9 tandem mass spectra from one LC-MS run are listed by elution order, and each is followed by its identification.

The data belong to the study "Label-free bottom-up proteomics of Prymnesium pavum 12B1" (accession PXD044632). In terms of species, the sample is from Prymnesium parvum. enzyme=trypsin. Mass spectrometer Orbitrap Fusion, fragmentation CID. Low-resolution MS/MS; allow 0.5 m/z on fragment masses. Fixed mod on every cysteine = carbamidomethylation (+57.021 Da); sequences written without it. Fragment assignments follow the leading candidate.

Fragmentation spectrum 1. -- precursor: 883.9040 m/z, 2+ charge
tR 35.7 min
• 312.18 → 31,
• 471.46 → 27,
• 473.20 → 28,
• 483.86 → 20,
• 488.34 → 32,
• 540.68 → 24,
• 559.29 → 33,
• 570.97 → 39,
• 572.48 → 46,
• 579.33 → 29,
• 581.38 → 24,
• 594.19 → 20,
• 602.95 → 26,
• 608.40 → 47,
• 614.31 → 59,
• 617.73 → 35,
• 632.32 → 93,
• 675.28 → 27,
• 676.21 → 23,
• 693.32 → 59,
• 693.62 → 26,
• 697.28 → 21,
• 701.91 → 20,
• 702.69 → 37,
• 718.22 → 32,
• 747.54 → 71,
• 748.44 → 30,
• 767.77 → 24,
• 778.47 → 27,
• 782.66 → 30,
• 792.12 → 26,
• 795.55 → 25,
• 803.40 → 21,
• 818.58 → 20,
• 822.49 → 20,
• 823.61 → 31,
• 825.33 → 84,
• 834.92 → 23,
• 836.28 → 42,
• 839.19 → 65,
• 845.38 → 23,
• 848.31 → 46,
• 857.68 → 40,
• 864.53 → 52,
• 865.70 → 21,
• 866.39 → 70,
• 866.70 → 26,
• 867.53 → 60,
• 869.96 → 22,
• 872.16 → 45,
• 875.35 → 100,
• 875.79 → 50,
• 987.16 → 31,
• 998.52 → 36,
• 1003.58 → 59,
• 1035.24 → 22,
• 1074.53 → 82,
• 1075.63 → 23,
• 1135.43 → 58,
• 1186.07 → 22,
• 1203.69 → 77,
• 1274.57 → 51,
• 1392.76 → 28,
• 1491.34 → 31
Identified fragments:
- 632.32: y(5)
- 675.28: b(6)-H2O
- 693.32: b(6)
- 702.69: y(12)++
- 747.54: y(6)
- 748.44: y(6) isotope
- 1003.58: y(8)
- 1074.53: y(9)
- 1075.63: y(9) isotope
- 1135.43: b(10)
- 1203.69: y(10)
- 1274.57: y(11)
- 1392.76: b(12)
Hits:
- SFEEAEAQKDQEVEK (prob. 99%)
Monoisotopic mass: 1765.8006 Da; Error: -4.1 ppm; Residues whose order the peaks leave open: S1-E3, Q8-K9, Q11-E12, V13-K15

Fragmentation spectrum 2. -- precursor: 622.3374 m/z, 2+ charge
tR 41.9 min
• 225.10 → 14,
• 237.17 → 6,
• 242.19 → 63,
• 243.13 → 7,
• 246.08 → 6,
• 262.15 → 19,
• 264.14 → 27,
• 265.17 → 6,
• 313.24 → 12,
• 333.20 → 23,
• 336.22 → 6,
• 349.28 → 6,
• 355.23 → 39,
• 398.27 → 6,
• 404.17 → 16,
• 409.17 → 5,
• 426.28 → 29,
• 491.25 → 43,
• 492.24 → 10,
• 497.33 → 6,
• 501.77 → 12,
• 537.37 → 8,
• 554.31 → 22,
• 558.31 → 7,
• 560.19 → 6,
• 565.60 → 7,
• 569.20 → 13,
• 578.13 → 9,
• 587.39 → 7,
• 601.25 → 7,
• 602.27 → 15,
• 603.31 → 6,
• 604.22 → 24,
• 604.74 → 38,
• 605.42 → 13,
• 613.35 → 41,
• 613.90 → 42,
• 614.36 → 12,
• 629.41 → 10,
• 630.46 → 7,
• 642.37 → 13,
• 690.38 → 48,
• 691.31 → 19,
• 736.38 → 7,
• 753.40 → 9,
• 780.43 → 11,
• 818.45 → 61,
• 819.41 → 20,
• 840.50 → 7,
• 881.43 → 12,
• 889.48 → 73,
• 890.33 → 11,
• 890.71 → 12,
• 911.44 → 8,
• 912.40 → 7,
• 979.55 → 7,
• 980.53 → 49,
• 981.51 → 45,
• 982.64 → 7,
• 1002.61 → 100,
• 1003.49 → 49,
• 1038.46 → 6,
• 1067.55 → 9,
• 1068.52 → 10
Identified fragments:
- 225.10: b(2)-NH3
- 242.19: b(2)
- 262.15: y(2)
- 333.20: y(3)
- 355.23: b(3)
- 398.27: a(4)
- 404.17: y(4)
- 409.17: b(4)-NH3
- 426.28: b(4)
- 491.25: y(5)
- 492.24: y(5) isotope
- 501.77: y(10)++
- 537.37: b(5)-NH3
- 554.31: b(5)
- 601.25: y(6)-H2O
- 602.27: y(6)-NH3
- 603.31: y(6)-NH3 isotope
- 613.35: precursor-H2O++
- 690.38: y(7)
- 691.31: y(7) isotope
- 736.38: b(7)-NH3
- 753.40: b(7)
- 818.45: y(8)
- 819.41: y(8) isotope
- 840.50: b(8)
- 889.48: y(9)
- 890.33: y(9) isotope
- 911.44: b(9)
- 1002.61: y(10)
- 1003.49: y(10) isotope
Hits:
- LQLAQAQSAASR (prob. 99%)
Monoisotopic mass: 1242.6680 Da; Error: -6.3 ppm; Residues whose order the peaks leave open: L1-Q2, A6-Q7, S11-R12

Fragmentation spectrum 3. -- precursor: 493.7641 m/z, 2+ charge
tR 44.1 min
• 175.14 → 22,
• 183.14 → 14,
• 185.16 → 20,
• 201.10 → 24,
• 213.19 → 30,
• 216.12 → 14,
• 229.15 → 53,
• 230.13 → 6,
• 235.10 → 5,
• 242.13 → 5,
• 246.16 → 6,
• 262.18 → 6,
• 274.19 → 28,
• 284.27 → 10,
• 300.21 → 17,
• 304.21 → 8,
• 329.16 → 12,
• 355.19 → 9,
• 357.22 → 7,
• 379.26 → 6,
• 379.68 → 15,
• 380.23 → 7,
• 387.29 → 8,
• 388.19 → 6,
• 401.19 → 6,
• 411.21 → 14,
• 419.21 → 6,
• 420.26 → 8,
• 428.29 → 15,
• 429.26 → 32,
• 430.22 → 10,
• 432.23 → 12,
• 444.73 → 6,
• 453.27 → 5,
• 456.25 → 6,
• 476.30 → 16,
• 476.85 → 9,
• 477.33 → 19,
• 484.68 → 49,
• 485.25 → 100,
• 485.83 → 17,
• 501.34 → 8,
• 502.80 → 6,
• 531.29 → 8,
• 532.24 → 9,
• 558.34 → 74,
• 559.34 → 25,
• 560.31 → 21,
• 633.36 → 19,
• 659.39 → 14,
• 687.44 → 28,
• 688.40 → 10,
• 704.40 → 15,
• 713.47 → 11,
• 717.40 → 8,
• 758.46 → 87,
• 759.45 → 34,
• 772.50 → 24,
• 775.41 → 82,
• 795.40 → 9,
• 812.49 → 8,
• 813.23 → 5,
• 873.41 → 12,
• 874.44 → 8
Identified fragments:
- 175.14: y(1)
- 201.10: a(2)
- 229.15: b(2)
- 274.19: y(2)
- 300.21: b(3)
- 387.29: y(3)
- 401.19: a(4)
- 411.21: b(4)-H2O
- 429.26: b(4)
- 430.22: b(4) isotope
- 485.25: precursor-H2O++
- 501.34: y(4)
- 558.34: y(5)
- 559.34: y(5) isotope
- 687.44: y(6)
- 688.40: y(6) isotope
- 713.47: b(7)
- 758.46: y(7)
- 759.45: y(7) isotope
- 795.40: b(8)-NH3
- 812.49: b(8)
- 873.41: y(8)
- 874.44: y(8) isotope
Hits:
- LDAEGNLVR (prob. 99%)
Monoisotopic mass: 985.5193 Da; Error: -5.7 ppm; Residues whose order the peaks leave open: none

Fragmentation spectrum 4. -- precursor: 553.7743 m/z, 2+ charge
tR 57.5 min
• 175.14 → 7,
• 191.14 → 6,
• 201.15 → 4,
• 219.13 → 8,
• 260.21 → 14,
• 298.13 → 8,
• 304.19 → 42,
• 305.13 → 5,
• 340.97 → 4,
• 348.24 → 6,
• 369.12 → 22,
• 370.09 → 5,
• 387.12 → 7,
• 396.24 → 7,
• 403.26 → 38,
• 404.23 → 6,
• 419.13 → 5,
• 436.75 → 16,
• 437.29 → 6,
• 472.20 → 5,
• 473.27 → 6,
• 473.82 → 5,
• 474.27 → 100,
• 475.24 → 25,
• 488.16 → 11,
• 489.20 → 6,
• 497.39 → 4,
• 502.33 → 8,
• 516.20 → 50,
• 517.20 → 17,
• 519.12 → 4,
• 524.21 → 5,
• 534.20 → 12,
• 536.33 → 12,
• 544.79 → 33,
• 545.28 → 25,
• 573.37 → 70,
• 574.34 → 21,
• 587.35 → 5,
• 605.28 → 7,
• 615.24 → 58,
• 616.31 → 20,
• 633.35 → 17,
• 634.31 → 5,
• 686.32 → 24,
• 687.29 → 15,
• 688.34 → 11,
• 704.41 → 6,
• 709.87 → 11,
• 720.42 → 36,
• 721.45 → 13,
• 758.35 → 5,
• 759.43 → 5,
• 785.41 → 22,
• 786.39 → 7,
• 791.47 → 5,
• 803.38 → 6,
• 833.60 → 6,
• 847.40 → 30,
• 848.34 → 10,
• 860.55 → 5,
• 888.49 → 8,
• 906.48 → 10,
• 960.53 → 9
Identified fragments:
- 175.14: y(1)
- 201.15: b(2)
- 298.13: b(3)-H2O
- 304.19: y(2)
- 369.12: b(4)-H2O
- 370.09: b(4)-H2O isotope
- 387.12: b(4)
- 396.24: y(7)++
- 403.26: y(3)
- 404.23: y(3) isotope
- 474.27: y(4)
- 475.24: y(4) isotope
- 516.20: b(5)-H2O
- 517.20: b(5)-H2O isotope
- 534.20: b(5)
- 544.79: precursor-H2O++
- 573.37: y(5)
- 574.34: y(5) isotope
- 605.28: a(6)
- 615.24: b(6)-H2O
- 616.31: b(6)-H2O isotope
- 633.35: b(6)
- 634.31: b(6) isotope
- 686.32: b(7)-H2O
- 704.41: b(7)
- 720.42: y(6)
- 721.45: y(6) isotope
- 785.41: b(8)-H2O
- 786.39: b(8)-H2O isotope
- 791.47: y(7)
- 803.38: b(8)
- 888.49: y(8)-H2O
- 906.48: y(8)
- 960.53: y(9)-NH3
Hits:
- EADAFVAVER (prob. 99%)
Monoisotopic mass: 1105.5404 Da; Error: -5.7 ppm; Residues whose order the peaks leave open: E1-A2

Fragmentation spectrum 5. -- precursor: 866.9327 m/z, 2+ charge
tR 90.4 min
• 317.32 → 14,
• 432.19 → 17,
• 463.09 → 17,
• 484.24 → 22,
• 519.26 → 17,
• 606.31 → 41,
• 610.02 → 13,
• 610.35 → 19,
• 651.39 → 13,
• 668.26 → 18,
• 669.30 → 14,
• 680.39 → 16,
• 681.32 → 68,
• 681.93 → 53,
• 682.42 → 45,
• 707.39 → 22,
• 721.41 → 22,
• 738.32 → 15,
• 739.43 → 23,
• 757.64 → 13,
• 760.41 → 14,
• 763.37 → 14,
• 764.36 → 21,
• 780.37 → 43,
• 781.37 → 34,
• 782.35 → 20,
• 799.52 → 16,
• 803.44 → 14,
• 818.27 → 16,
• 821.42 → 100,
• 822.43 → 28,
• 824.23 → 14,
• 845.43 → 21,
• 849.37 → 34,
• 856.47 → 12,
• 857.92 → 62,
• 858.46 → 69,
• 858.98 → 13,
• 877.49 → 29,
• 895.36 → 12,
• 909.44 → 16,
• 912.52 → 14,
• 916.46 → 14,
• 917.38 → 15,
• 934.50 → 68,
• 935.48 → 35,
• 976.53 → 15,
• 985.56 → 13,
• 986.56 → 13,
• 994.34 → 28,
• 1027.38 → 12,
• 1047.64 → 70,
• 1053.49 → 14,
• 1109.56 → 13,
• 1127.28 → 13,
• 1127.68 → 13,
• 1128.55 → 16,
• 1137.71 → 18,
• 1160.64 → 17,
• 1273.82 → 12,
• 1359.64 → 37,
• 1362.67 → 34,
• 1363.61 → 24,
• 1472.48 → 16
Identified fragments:
- 317.32: y(3)
- 432.19: y(4)
- 519.26: y(5)
- 606.31: y(6)
- 668.26: b(6)-H2O
- 707.39: y(7)
- 799.52: b(7)
- 803.44: y(8)-H2O
- 821.42: y(8)
- 822.43: y(8) isotope
- 857.92: precursor-H2O++
- 912.52: b(8)
- 916.46: y(9)-H2O
- 934.50: y(9)
- 935.48: y(9) isotope
- 1047.64: y(10)
- 1109.56: b(10)-H2O
- 1127.68: b(10)
Hits:
- LSLENELLNTSSDAAR (prob. 99%)
Monoisotopic mass: 1731.8639 Da; Error: -7.5 ppm; Residues whose order the peaks leave open: L1-E6, A14-R16

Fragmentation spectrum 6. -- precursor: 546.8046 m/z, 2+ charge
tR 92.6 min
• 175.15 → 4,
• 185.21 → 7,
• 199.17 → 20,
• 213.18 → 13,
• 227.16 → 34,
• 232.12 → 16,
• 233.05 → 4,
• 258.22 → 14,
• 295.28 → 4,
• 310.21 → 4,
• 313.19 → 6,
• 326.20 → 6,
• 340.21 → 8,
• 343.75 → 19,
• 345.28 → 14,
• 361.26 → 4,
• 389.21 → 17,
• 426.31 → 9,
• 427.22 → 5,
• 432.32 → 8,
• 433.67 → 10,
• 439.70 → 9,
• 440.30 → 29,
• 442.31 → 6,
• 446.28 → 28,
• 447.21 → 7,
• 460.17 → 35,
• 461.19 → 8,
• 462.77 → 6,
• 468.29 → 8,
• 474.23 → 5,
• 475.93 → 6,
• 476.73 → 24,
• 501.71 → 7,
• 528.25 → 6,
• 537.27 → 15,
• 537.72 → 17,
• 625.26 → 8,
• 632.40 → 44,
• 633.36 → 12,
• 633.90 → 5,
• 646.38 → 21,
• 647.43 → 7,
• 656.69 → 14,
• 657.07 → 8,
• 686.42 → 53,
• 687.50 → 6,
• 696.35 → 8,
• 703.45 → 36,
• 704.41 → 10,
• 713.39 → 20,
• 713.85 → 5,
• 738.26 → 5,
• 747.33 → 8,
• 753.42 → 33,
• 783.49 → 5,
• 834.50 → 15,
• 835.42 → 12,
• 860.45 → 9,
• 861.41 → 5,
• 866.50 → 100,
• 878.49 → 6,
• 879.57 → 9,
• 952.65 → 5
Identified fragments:
- 199.17: a(2)
- 227.16: b(2)
- 310.21: y(2)
- 313.19: y(4)++
- 340.21: b(3)
- 468.29: b(5)
- 537.72: precursor-H2O++
- 625.26: y(4)
- 696.35: y(5)
- 753.42: y(6)
- 783.49: b(7)
- 866.50: y(7)
Hits:
- LLLGAWEYK (prob. 99%)
Monoisotopic mass: 1091.6015 Da; Error: -6.3 ppm; Residues whose order the peaks leave open: W6-E7, Y8-K9

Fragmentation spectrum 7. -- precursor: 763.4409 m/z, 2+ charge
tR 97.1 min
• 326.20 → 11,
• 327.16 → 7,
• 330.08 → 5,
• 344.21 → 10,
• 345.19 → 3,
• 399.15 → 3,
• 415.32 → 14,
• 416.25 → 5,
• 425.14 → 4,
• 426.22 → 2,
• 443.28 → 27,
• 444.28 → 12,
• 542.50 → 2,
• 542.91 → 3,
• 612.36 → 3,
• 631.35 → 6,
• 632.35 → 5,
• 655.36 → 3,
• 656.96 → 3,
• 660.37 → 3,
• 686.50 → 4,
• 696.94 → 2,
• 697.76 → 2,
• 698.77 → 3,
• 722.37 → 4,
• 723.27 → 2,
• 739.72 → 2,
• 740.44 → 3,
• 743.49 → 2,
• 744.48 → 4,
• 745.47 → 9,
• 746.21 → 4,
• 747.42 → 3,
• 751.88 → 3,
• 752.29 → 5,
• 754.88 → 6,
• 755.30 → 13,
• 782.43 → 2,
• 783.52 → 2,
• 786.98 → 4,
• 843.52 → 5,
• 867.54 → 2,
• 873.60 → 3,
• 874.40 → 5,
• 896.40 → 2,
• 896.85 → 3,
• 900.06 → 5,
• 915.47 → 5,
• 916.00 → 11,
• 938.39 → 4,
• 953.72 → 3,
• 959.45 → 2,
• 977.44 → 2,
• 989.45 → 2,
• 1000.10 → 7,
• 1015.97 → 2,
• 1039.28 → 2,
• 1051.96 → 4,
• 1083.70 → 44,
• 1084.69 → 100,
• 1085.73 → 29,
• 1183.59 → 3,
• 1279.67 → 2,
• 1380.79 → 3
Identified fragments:
- 326.20: b(3)-H2O
- 344.21: b(3)
- 415.32: a(4)
- 425.14: b(4)-H2O
- 443.28: b(4)
- 631.35: y(6)
- 744.48: y(7)
- 755.30: precursor-NH3++
- 782.43: b(7)
- 867.54: a(8)
- 873.60: y(8)
- 1083.70: y(10)
Hits:
- ITEVPIELGNLTVK (prob. 90%)
Monoisotopic mass: 1524.8763 Da; Error: -5.9 ppm; Residues whose order the peaks leave open: I1-E3, P5-I6, G9-K14

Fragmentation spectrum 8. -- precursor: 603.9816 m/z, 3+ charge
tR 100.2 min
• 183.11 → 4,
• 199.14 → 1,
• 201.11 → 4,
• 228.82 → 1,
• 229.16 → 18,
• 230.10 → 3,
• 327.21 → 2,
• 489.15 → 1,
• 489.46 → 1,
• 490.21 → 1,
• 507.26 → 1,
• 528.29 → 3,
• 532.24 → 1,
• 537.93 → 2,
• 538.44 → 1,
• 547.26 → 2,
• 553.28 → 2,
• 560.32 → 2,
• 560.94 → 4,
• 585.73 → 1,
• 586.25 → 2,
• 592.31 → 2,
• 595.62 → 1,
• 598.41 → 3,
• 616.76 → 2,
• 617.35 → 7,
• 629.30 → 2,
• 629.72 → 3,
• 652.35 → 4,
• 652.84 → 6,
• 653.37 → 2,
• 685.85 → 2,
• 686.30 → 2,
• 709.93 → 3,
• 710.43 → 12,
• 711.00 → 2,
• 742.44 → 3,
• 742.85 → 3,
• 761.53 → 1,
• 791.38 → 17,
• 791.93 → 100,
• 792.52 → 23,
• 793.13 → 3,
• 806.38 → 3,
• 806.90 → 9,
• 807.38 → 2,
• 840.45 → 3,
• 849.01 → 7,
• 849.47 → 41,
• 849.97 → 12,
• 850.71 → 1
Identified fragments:
- 229.16: b(2)
- 652.35: y(12)++
- 709.93: y(13)++
- 791.38: y(14)++
- 792.52: a(7)
- 849.01: y(15)++
Hits:
- IDYDALEASATLFRPK (prob. 99%)
Monoisotopic mass: 1808.9309 Da; Error: -4.4 ppm; Residues whose order the peaks leave open: A5-K16

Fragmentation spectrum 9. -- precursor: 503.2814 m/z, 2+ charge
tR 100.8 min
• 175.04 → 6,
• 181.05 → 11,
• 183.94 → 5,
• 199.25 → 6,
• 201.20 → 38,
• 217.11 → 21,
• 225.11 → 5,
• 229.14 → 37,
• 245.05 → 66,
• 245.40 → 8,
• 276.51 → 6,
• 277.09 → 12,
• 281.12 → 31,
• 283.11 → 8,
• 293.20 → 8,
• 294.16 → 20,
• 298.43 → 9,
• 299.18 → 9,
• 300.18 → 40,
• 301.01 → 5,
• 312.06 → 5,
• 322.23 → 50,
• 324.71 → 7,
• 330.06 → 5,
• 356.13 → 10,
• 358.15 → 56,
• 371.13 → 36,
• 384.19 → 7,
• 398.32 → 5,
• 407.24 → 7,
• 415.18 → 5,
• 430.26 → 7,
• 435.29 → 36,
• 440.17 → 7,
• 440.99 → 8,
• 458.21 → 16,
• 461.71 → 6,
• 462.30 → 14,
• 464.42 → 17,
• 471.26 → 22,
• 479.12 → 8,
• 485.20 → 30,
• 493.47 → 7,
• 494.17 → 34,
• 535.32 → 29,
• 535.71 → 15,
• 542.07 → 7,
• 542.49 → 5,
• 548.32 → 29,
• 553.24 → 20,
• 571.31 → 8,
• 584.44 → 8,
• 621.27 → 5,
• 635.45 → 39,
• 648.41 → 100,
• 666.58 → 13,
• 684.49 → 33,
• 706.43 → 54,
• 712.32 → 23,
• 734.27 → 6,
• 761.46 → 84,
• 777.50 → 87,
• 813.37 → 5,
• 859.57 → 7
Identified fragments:
- 217.11: a(2)
- 245.05: b(2)
- 277.09: y(2)-NH3
- 294.16: y(2)
- 324.71: y(6)++
- 330.06: a(3)
- 358.15: b(3)
- 407.24: y(3)
- 464.42: y(4)
- 471.26: b(4)
- 494.17: precursor-H2O++
- 535.32: y(5)
- 571.31: a(6)
- 648.41: y(6)
- 712.32: b(7)
- 761.46: y(7)
- 859.57: b(8)
Hits:
- DEILAGIFK (prob. 99%)
Monoisotopic mass: 1004.5542 Da; Error: -6.0 ppm; Residues whose order the peaks leave open: D1-E2